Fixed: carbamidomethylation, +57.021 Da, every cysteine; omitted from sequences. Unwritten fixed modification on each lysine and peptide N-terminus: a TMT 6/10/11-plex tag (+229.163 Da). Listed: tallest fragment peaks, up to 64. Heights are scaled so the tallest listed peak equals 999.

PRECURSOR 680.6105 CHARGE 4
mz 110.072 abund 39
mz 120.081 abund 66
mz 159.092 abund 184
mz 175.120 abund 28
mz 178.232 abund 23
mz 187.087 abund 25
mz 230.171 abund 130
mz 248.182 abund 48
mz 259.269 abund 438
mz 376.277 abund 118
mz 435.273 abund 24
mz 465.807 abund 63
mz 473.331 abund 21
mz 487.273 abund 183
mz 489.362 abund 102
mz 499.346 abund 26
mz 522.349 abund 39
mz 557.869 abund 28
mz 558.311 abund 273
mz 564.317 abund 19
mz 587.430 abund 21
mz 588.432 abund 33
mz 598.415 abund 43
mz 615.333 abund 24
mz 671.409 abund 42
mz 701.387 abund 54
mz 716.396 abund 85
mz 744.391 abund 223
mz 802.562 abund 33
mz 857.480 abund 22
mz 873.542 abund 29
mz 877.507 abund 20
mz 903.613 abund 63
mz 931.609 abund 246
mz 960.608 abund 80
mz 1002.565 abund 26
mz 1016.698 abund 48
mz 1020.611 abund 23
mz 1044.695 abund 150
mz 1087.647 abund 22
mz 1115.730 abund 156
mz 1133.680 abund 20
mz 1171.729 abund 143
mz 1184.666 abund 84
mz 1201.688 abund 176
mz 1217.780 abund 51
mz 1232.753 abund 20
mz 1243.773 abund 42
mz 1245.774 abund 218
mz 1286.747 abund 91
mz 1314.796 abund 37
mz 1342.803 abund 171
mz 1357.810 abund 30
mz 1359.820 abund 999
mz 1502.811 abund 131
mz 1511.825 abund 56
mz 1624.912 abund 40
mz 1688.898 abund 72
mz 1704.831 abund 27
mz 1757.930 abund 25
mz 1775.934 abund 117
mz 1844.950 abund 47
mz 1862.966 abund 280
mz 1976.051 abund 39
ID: AADAWISSWTDDKLHELFR, confident, 99%
Modified residues: only the fixed ones | Precursor mass error: -1.6 ppm | Matched intensity: 36% | Backbone bonds with an ion: 13 of 18 | Species: Bacillus subtilis | Observed mass: 2718.413 Da | Order taken from the database: A1-D3, K13-H15, L17-F18
Annotation: immonium H 110.072 | immonium F 120.081 | immonium W 159.092 | y1 175.120 | tag ion 230.171 | y3 435.273 | b3 487.273 | b4 558.311 | y4 564.317 | y9^2+ 701.387 | a5 716.396 | b5 744.391 | b6 857.480 | y7 1171.729 | y8 1286.747 | y10 1502.811 | y11 1688.898 | y12-H2O 1757.930 | y12 1775.934 | y13-H2O 1844.950 | y13 1862.966 | y14 1976.051

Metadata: Sample organism: Bacillus subtilis PY79. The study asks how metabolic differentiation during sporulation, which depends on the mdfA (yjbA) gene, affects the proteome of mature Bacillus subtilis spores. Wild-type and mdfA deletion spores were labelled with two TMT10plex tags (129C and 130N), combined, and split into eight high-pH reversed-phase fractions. Sample details: strain: PY79; material: mature spores; extract: high pH reversed-phase peptide fraction; fraction: 6. Protease: trypsin. Instrument: Orbitrap Fusion.